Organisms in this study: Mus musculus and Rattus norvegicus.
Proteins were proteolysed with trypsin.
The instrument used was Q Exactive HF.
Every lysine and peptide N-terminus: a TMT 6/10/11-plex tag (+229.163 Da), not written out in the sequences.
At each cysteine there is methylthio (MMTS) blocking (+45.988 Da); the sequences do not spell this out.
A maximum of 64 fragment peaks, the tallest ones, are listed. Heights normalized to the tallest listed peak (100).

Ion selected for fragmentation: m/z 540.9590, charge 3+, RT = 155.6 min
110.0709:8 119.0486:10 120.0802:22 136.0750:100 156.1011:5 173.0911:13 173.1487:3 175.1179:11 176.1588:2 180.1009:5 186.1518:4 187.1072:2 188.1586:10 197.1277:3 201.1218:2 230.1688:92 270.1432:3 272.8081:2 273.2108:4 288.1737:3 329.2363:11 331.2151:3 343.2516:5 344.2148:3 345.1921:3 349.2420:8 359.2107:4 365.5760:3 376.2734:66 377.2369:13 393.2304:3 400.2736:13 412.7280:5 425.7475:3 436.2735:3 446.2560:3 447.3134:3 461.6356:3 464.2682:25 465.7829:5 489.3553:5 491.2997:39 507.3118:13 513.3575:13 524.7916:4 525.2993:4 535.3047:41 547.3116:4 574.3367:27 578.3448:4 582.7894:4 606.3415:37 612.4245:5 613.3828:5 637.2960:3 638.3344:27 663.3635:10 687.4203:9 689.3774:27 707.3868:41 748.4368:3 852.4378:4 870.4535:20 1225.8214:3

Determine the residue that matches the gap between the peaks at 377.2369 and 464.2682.
The gap is 87.0313, which matches serine (S), residue mass 87.0320.

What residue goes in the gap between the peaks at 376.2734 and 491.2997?
The residue mass of aspartate (D) is 115.0269, which matches the gap of 115.0263.

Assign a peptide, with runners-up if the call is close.
FSAATYLM(+15.99)DK [99%]

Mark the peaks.
120.0802: F immonium
136.0750: Y immonium
173.0911: AT internal
230.1688: intact tag
349.2420: a1
376.2734: y1
377.2369: b1
436.2735: a2
446.2560: b2-H2O
464.2682: b2
491.2997: y2
507.3118: a3
535.3047: b3
574.3367: y3-CH4SO
578.3448: a4
606.3415: b4
638.3344: y3
687.4203: y4-CH4SO
689.3774: b5-H2O
707.3868: b5
852.4378: b6-H2O
870.4535: b6

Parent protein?
Rab3 GTPase-activating protein non-catalytic subunit (Rab3gap2, Q8BMG7, Mus musculus), residues 1044 to 1053; number of other genes with the same peptide: 2.

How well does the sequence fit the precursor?
The error is -5.1 ppm relative to the theoretical m/z of 540.9618.